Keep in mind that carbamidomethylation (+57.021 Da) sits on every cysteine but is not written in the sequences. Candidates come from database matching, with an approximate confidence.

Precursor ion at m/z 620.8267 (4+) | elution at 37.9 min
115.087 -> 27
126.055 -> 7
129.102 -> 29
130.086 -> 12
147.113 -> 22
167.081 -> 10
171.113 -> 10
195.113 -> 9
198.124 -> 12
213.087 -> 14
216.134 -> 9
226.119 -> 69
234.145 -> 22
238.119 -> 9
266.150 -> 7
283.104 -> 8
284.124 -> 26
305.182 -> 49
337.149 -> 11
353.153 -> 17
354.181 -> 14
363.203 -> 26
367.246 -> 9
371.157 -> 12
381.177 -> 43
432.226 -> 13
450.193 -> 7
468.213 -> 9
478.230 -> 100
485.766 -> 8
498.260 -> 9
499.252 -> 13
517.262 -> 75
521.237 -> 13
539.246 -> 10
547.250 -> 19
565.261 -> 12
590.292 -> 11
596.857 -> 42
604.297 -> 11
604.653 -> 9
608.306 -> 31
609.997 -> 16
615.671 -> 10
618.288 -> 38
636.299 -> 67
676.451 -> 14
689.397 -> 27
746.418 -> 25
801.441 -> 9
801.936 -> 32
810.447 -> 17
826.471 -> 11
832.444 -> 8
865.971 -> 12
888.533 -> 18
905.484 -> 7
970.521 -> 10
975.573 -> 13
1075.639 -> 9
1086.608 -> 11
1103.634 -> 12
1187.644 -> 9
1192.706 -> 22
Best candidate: PPPADSAPQQNGQPLRPLVPDASK
ID confidence: confident
Modifications: none
Precursor error: -1.7 ppm
Share of listed intensity explained: 75%
Bond coverage: 14 of 23
Protein match: PDZ and LIM domain protein 7 (PDLIM7, Q9NR12)
Location: 122-145
Organism: Homo sapiens
Neutral mass: 2479.278 Da
Order not shown by the fragments: P3-A4, P8-Q9, G12-Q13, P14-R16, P17-V19, P20-D21
Explained peaks:
* 147.113 = y1
* 234.145 = y2
* 305.182 = y3
* 517.262 = y5
* 826.471 = y8
* 1192.706 = y11
* 596.857 = y11++
* 689.397 = y13++
* 746.418 = y14++
* 810.447 = y15++
* 615.671 = y17+++
* 195.113 = b2
* 363.203 = b4
* 478.230 = b5
* 565.261 = b6
* 636.299 = b7
* 129.102 = y1-H2O
* 130.086 = y1-NH3
* 216.134 = y2-H2O
* 499.252 = y5-H2O
* 801.441 = y15-H2O++
* 801.936 = y15-NH3++
* 865.971 = y16-NH3++
* 547.250 = b6-H2O
* 618.288 = b7-H2O
* 608.306 = a7
* 198.124 = internal PQ-CO
* 213.087 = internal PD
* 226.119 = internal PQ
* 266.150 = internal PPA
* 284.124 = internal PAD
* 367.246 = internal PLR
* 371.157 = internal PADS
* 381.177 = internal PPAD
* 539.246 = internal PPADSA
* 676.451 = internal PLRPLV

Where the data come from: The sample was taken from Homo sapiens. Precursors were fragmented using HCD.